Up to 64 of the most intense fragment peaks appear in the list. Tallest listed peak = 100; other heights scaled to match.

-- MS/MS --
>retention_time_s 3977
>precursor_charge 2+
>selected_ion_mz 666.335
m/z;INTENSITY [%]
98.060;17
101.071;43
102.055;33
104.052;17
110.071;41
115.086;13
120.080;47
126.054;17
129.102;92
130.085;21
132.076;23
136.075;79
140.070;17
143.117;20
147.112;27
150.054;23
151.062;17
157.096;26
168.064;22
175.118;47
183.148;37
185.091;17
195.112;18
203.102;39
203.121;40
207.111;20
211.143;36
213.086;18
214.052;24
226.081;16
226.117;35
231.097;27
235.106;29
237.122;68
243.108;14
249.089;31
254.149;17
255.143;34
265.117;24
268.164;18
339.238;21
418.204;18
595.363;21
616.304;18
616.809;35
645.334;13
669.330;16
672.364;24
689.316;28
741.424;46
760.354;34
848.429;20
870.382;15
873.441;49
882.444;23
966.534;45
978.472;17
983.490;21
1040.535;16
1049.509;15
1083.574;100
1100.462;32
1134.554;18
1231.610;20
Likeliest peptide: TM[Oxidation]PLLAGVDENR
Posterior probability: 0.99
Other contenders: none
Modified residues: oxidation on M2
Molecular formula: C55H94N16O20S
Calculated monoisotopic mass: 1330.6551 Da
Share of listed intensity explained: 20%
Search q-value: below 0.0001
Residues the ladder does not order: T1-M2, P3-L4, G7-D9, E10-N11
Interpreted peaks: 102.055 E immonium | 104.052 M immonium | 175.118 y1 | 185.091 b2-CH4SO | 249.089 b2 | 418.204 y3 | 689.316 y6 | 760.354 y7 | 873.441 y8 | 1083.574 y10

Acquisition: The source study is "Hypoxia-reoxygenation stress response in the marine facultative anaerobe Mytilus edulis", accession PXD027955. Sample from Mytilus edulis. Experimental condition: material: digestive gland mitochondria; extract: phosphoprotein enrichment; treatment: normoxic control. The digesting enzyme was trypsin. The data come from Q Exactive.